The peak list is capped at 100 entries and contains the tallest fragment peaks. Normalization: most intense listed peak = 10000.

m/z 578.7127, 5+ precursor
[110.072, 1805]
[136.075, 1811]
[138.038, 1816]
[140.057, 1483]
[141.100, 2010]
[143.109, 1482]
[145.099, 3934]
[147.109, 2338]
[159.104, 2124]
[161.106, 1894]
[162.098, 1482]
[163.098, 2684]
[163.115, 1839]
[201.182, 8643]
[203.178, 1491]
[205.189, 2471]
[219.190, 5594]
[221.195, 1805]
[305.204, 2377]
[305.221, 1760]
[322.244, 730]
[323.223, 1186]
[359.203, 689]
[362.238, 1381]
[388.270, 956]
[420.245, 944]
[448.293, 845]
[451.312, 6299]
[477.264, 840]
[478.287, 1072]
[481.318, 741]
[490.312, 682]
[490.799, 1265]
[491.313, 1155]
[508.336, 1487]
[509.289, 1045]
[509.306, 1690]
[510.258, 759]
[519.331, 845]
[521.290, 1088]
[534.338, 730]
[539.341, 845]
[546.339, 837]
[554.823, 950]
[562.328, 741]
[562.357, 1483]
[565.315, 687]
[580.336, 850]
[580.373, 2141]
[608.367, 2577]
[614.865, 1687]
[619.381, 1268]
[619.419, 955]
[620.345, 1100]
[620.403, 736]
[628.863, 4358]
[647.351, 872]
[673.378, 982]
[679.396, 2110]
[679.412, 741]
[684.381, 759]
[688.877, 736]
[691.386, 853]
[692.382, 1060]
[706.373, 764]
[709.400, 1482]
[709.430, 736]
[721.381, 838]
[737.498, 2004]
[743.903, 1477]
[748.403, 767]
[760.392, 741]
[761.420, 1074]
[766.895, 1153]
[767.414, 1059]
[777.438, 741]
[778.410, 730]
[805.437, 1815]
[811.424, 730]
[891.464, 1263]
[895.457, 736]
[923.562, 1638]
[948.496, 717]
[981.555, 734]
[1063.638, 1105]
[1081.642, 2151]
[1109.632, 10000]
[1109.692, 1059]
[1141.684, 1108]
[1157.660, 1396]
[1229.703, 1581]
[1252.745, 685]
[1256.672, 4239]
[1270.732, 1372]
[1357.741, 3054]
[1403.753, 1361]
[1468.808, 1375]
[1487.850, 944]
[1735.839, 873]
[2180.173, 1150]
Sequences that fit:
1) (+304.21)-K(+304.21)GEGEFFESEK(+304.21)EEK(+304.21) (99%)
Modified residues: an iTRAQ 8-plex tag on the N-terminus, an iTRAQ 8-plex tag on K1, an iTRAQ 8-plex tag on K11 and an iTRAQ 8-plex tag on K14 | Elemental formula: C101[13C]28H205N29[15N]4O40 | Calculated monoisotopic mass: 2888.5842 Da | Mass error: -19.7 ppm | Intensity explained: 31% | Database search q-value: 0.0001 | Precursor neutral mass: 2888.527 Da
Explained peaks:
1109.632 → b5
451.312 → y1
628.863 → b6++
1256.672 → b6
1357.741 → y6
679.396 → y6++
737.498 → b1
923.562 → b3
562.357 → y2-H2O
709.400 → y3
743.903 → y7++
1468.808 → y7-H2O
1270.732 → y5
1403.753 → b7
490.799 → b4++
766.895 → b8++
1141.684 → y4
620.345 → b6-NH3++
692.382 → y3-NH3
691.386 → y3-H2O
778.410 → ESEK(+304.21) internal
1252.745 → y5-H2O

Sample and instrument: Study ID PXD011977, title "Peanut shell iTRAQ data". The biological material was derived from Arachis hypogaea. Recorded for this sample: run type: fraction series; material: shell; extract: high-pH reversed-phase peptide fraction; itraq channels: mixed treatment conditions. Enzymatic digestion was performed using trypsin. The spectra were recorded on TripleTOF 5600.